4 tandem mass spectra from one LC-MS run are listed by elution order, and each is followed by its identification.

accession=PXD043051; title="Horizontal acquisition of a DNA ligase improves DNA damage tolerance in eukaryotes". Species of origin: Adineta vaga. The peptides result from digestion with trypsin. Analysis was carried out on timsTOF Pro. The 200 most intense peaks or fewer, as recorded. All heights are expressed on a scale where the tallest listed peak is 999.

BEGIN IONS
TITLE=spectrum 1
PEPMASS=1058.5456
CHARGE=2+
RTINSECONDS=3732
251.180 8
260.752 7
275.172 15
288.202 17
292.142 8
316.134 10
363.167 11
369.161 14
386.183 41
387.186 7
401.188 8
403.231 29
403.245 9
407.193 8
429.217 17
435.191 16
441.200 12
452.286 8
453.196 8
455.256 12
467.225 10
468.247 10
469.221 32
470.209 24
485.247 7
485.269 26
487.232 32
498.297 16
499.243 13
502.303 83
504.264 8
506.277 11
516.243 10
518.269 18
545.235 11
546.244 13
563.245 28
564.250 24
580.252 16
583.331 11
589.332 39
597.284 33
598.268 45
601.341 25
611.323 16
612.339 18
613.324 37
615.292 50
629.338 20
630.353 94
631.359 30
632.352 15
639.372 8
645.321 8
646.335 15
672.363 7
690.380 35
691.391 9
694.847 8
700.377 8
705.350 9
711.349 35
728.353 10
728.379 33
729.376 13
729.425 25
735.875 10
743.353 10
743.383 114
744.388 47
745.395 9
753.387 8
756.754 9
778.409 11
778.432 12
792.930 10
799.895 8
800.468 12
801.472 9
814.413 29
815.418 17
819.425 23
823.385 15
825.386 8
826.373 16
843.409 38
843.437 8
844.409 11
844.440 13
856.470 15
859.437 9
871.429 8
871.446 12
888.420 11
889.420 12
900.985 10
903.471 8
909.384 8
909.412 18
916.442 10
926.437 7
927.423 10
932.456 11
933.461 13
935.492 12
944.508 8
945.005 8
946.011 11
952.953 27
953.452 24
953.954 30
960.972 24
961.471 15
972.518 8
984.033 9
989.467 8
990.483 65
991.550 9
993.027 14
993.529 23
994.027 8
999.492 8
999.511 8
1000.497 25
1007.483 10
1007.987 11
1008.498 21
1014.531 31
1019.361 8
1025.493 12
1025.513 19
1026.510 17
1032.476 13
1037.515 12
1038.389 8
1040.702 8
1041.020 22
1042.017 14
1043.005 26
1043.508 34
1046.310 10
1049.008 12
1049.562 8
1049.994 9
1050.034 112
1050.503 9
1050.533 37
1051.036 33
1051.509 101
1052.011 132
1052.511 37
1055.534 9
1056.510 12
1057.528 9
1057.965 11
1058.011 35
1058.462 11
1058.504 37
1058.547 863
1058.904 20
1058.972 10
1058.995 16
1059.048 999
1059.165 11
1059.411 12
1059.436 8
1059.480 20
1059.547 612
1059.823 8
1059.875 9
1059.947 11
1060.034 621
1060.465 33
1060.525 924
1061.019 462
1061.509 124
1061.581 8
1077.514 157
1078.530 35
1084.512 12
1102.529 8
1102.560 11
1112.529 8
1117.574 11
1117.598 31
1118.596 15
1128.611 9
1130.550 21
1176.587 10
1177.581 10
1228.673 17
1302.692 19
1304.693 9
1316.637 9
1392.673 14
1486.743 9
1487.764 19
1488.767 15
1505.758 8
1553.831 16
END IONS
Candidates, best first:
1. MPSLSLGQGQGPYAVQNIQK, 0.99
Peak labels: y2 = 275.17 | b3 = 316.13 | b4 = 429.22 | y4-NH3 = 485.27 | y4 = 502.30 | b5 = 516.24 | a6 = 601.34 | b6-H2O = 611.32 | y5-NH3 = 613.32 | b6 = 629.34 | y5 = 630.35 | y5 M+1 = 631.36 | y6 = 729.43 | y14-NH3++ = 735.88 | y7 = 800.47 | y7 M+1 = 801.47 | b8 = 814.41 | b8 M+1 = 815.42 | a9 = 843.44 | y16++ = 844.44 | b9 = 871.45 | y17++ = 900.99 | y18-H2O++ = 935.49 | y18++ = 944.51 | y18++ M+1 = 945.01 | y19-H2O++ = 984.03 | y19++ = 993.03 | y19++ M+1 = 993.53 | y19++ M+2 = 994.03 | b10 = 999.49 | parent-H2O++ = 1049.56 | parent-NH3++ = 1050.03 | parent-NH3++ M+1 = 1050.53 | parent-NH3++ M+2 = 1051.04 | b11 = 1056.51 | parent++ = 1058.55 | y10 = 1117.60 | y10 M+1 = 1118.60 | y12 = 1302.69 | b13 = 1316.64 | b15 = 1486.74 | y14 = 1487.76 | y14 M+1 = 1488.77

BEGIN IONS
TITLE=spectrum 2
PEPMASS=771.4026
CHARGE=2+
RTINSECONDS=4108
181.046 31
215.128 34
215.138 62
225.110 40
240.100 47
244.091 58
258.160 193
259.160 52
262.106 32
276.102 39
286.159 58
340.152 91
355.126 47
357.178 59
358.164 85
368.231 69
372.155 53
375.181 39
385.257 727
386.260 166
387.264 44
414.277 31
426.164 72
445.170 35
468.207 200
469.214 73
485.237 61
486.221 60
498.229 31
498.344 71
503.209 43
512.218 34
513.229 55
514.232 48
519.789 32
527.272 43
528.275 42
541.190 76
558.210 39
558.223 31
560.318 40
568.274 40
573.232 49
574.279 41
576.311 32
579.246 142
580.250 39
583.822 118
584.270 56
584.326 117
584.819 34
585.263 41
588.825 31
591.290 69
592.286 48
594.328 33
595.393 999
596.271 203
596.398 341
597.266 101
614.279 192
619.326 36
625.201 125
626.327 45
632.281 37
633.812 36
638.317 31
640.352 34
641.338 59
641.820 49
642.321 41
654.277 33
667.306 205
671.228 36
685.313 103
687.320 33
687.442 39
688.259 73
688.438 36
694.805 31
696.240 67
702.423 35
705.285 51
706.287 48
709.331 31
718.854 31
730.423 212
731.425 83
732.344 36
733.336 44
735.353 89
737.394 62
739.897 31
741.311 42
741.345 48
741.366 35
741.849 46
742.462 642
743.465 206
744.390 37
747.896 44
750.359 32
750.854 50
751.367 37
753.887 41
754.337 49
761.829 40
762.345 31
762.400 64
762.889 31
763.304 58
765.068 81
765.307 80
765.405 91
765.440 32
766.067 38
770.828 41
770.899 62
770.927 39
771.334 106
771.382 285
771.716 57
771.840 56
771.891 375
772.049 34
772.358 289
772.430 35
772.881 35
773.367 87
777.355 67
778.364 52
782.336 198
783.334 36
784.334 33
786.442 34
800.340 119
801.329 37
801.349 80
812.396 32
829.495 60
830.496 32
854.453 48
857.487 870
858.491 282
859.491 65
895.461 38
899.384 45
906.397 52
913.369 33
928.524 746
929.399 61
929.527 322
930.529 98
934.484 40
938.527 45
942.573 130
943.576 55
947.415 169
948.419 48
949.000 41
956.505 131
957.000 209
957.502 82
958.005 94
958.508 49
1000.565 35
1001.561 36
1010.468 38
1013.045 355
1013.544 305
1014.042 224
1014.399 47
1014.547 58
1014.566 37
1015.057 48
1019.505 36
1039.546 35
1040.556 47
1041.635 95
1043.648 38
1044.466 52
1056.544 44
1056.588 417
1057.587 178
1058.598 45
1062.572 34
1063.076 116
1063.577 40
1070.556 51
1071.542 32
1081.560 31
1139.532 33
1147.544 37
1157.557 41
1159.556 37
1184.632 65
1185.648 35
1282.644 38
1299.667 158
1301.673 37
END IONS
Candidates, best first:
1. EIDQQADFPIPIR, 0.99
Peak labels: a2 = 215.14 | internal DQ = 244.09 | b3-H2O = 340.15 | internal IDQ = 357.18 | b3 = 358.16 | y3-NH3 = 368.23 | y3 = 385.26 | y3 M+1 = 386.26 | y3 M+2 = 387.26 | b4-H2O = 468.21 | b4-H2O M+1 = 469.21 | internal IDQQ = 485.24 | b4 = 486.22 | y4 = 498.34 | y9-H2O++ = 519.79 | y10-H2O++ = 583.82 | y10-H2O++ M+1 = 584.33 | y5 = 595.39 | b5-H2O = 596.27 | y5 M+1 = 596.40 | b5 = 614.28 | y11-H2O++ = 641.34 | y11-NH3++ = 641.82 | y11-NH3++ M+1 = 642.32 | b6-H2O = 667.31 | b6 = 685.31 | y6 = 742.46 | y6 M+1 = 743.47 | parent-H2O++ = 762.40 | parent-NH3++ = 762.89 | b7-H2O = 782.34 | b7-H2O M+1 = 783.33 | b7-H2O M+2 = 784.33 | b7 = 800.34 | b7 M+1 = 801.35 | y7 = 857.49 | y7 M+1 = 858.49 | y7 M+2 = 859.49 | y8 = 928.52 | b8-H2O = 929.40 | y8 M+1 = 929.53 | y8 M+2 = 930.53 | b8 = 947.42 | b8 M+1 = 948.42 | y9-NH3 = 1039.55 | b9 = 1044.47 | y9 = 1056.59 | y9 M+1 = 1057.59 | y9 M+2 = 1058.60 | b10-H2O = 1139.53 | b10 = 1157.56 | y10 = 1184.63 | y11-NH3 = 1282.64 | y11 = 1299.67

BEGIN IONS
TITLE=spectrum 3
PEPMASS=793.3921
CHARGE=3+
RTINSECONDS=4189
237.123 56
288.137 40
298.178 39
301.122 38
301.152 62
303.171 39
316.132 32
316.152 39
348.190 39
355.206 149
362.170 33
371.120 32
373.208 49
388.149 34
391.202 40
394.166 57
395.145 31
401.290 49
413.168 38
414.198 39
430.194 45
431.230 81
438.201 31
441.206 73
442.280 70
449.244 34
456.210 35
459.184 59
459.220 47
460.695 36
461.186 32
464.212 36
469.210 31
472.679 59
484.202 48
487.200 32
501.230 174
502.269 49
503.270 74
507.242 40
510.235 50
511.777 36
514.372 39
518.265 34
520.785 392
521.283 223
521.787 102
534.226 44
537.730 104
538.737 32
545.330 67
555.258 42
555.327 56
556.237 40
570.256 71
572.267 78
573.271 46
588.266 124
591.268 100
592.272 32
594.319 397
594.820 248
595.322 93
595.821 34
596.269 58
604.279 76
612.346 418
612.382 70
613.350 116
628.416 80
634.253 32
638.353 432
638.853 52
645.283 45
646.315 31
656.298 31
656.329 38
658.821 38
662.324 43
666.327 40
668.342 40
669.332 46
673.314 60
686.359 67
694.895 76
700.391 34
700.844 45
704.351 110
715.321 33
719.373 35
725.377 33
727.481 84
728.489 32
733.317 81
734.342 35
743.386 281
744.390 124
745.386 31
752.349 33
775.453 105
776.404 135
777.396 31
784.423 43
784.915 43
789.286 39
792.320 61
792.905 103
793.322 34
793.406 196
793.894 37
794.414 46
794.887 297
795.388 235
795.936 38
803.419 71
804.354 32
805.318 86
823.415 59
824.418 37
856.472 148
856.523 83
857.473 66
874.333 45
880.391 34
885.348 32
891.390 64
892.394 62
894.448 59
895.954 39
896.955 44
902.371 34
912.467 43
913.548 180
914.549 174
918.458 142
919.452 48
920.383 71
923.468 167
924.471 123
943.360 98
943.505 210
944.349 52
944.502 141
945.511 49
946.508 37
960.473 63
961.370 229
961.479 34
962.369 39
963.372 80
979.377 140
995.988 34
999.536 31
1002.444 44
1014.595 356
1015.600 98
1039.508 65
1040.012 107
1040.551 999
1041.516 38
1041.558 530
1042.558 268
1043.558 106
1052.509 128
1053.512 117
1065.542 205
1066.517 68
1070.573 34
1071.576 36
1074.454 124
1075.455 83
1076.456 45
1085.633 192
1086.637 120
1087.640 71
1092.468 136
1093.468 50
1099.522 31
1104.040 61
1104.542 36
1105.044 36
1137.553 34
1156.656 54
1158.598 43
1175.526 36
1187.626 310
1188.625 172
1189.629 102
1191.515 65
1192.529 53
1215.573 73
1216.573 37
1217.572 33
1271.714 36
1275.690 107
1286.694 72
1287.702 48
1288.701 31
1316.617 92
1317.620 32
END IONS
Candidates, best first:
1. TAQSAEGC[+57.0215]SSLVFPSLMGSLHAK, 0.99
Peak labels: internal PSL = 298.18 | b3 = 301.15 | y3 = 355.21 | internal VFPS = 431.23 | b5-H2O = 441.21 | b5 = 459.22 | y10-H2O++ = 511.78 | y10++ = 520.79 | y10++ M+1 = 521.28 | y10++ M+2 = 521.79 | y5 = 555.33 | b6-H2O = 570.26 | internal PSLMGS = 573.27 | b6 = 588.27 | y11++ = 594.32 | y11++ M+1 = 594.82 | y11++ M+2 = 595.32 | y11++ M+3 = 595.82 | y6 = 612.35 | y6 M+1 = 613.35 | b7 = 645.28 | y13++ = 700.39 | y7-H2O = 725.38 | y7 = 743.39 | y7 M+1 = 744.39 | b8 = 805.32 | y8 = 856.47 | y8 M+1 = 857.47 | b9-H2O = 874.33 | y17++ = 895.95 | y9 = 943.51 | y9 M+1 = 944.50 | y9 M+2 = 945.51 | y9 M+3 = 946.51 | y18++ = 960.47 | b10-H2O = 961.37 | b10-H2O M+1 = 962.37 | b10 = 979.38 | y19++ = 995.99 | y20++ = 1039.51 | y20++ M+1 = 1040.01 | y10 = 1040.55 | y10 M+1 = 1041.56 | y10 M+2 = 1042.56 | y10 M+3 = 1043.56 | b11-H2O = 1074.45 | b11-H2O M+1 = 1075.46 | b11-H2O M+2 = 1076.46 | b11 = 1092.47 | b11 M+1 = 1093.47 | y11 = 1187.63 | y11 M+1 = 1188.63 | y11 M+2 = 1189.63 | b12 = 1191.52 | b12 M+1 = 1192.53 | y12 = 1286.69 | y12 M+1 = 1287.70 | y12 M+2 = 1288.70
Another precursor seems to contribute: SAITYEFC[+57.0215]AGIIDK, charge 2, m/z 794.39; its peaks: b4 = 373.21 | y5 = 545.33 | y7 = 776.40 | y8 = 923.47 | y9 = 1052.51 | y10 = 1215.57 | y11 = 1316.62

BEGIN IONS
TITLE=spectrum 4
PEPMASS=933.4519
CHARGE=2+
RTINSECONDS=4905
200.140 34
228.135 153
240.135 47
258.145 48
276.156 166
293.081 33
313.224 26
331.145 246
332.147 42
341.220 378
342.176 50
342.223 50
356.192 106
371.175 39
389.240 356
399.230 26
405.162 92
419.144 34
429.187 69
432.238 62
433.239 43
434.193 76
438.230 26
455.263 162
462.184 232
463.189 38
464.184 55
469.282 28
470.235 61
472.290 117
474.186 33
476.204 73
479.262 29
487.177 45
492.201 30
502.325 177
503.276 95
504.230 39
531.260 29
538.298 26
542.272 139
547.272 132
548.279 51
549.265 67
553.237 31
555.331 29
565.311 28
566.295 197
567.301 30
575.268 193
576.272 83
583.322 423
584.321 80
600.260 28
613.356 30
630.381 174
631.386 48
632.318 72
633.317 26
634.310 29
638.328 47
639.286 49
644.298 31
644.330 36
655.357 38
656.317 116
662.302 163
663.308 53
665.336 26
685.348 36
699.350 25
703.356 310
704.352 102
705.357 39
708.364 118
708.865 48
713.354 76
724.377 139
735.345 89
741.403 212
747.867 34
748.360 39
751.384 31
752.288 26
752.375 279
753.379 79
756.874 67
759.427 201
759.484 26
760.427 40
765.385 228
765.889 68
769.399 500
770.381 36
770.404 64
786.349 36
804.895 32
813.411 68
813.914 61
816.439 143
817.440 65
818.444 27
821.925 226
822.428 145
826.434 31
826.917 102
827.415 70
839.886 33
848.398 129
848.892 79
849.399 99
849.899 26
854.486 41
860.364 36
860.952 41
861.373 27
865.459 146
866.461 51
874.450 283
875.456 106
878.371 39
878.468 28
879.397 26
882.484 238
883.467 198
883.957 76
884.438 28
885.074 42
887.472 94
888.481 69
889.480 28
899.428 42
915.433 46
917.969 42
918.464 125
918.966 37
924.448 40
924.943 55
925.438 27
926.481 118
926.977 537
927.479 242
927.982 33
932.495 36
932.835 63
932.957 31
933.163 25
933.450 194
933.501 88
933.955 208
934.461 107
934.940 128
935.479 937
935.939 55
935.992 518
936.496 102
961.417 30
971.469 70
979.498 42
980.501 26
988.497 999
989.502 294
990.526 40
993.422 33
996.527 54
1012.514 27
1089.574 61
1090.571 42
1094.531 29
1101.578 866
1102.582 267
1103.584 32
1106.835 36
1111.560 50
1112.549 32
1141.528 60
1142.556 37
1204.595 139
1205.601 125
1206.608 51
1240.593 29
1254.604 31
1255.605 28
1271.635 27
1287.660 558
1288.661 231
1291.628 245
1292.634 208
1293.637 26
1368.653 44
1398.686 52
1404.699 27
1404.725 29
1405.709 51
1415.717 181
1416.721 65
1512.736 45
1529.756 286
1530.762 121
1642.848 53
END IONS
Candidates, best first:
1. AVC[+57.0215]MLSDTTAIAEAWAR, 0.99
Peak labels: b3 = 331.15 | b3 M+1 = 332.15 | y3 = 432.24 | a4 = 434.19 | b4 = 462.18 | b4 M+1 = 463.19 | y4 = 503.28 | a5 = 547.27 | a5 M+1 = 548.28 | b5 = 575.27 | b5 M+1 = 576.27 | y5 = 632.32 | y5 M+1 = 633.32 | a6 = 634.31 | b6-H2O = 644.30 | b6 = 662.30 | b6 M+1 = 663.31 | y6-H2O = 685.35 | y6 = 703.36 | y7 = 816.44 | y7 M+1 = 817.44 | y7 M+2 = 818.44 | y15-NH3++ = 839.89 | y15++ = 848.40 | b8-H2O = 860.36 | b8-H2O M+1 = 861.37 | b8 = 878.37 | y8 = 887.47 | y8 M+1 = 888.48 | y8 M+2 = 889.48 | parent-H2O++ = 924.45 | parent-NH3++ = 924.94 | parent-NH3++ M+1 = 925.44 | parent++ = 933.45 | parent++ M+1 = 933.96 | parent++ M+2 = 934.46 | b9-H2O = 961.42 | y10 = 1089.57 | y10 M+1 = 1090.57 | y11 = 1204.60 | y11 M+1 = 1205.60 | y11 M+2 = 1206.61 | y12 = 1291.63 | y12 M+1 = 1292.63 | y12 M+2 = 1293.64 | y13 = 1404.73